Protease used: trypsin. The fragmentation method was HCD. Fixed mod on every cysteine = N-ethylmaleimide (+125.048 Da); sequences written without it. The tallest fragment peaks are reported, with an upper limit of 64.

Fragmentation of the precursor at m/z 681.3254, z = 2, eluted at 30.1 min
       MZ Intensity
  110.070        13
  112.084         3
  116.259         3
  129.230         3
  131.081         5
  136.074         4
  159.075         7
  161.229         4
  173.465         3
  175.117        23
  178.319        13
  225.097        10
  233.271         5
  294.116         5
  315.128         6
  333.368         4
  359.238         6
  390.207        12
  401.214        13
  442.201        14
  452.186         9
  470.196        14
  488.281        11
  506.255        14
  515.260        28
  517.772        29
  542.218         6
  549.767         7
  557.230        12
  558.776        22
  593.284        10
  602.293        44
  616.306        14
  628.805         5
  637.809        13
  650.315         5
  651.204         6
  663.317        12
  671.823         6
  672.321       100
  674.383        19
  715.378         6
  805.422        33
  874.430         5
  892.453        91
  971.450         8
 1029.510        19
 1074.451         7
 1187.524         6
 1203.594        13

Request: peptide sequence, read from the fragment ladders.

Precursor (2+) at m/z 681.3254: neutral mass 1360.636 Da.

With water plus a proton (19.018) as the starting point, the y ladder from the C-terminus reads:
y1 175.117: +156.099 = R
y3 359.238: +184.121 = a gap consistent with A + L/I
y4 488.281: +129.043 = E
y6 674.383: +186.102 = a gap consistent with S + V
y7 805.422: +131.039 = M
y8 892.453: +87.031 = S
y9 1029.510: +137.057 = H
Subtract the last y ion from the whole peptide (MH+): 332.13 = a gap of unknown composition

b series, reading in from the N-terminus, initial value a proton (1.007):
b2 159.075: +158.068 = a gap consistent with A + S, or G + T
b? 470.196: +311.121 = a gap of unknown composition
b? 557.230: +87.034 = S
b? 1074.451: +517.221 = a gap of unknown composition
b? 1187.524: +113.073 = L/I
Delta mass, final b ion to full peptide (MH+ minus water): 156.11 = R

Given the precursor mass, the b ion at 159.075 and the y ion at 1029.510 break bonds that are 174.07 apart: possibly S + S
Given the precursor mass, the b ion at 1074.451 and the y ion at 359.238 break bonds that are 71.04 apart: A

From these steps alone: [158.068 Da][174.07 Da]HSM[186.102 Da]EALR. L = Leu or Ile.

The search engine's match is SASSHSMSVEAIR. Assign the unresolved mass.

SA accounts for the 158.068 gap (calc. 158.069).
SS accounts for the 174.07 gap (calc. 174.064).
SV accounts for the 186.102 gap (calc. 186.100).
Calculated mass 1360.641 Da; observed 1360.636 Da.

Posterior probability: 0.99
Peak labels: y1 175.117 | y3 359.238 | y4 488.281 | y6 674.383 | y7 805.422 | y8 892.453 | y9 1029.510 | y9^2+ 515.260 | y10^2+ 558.776 | y11^2+ 602.293 | y12^2+ 637.809 | b2 159.075 | b5 470.196 | b6 557.230 | b11 1074.451 | b12 1187.524 | y9-18^2+ 506.255 | y10-18^2+ 549.767 | y11-18^2+ 593.284 | y12-18^2+ 628.805 | b4-18 315.128 | b5-18 452.186 | a2 131.081 | a5 442.201 | parent-18^2+ 672.321 | internal SH 225.097 | imm(H) 110.070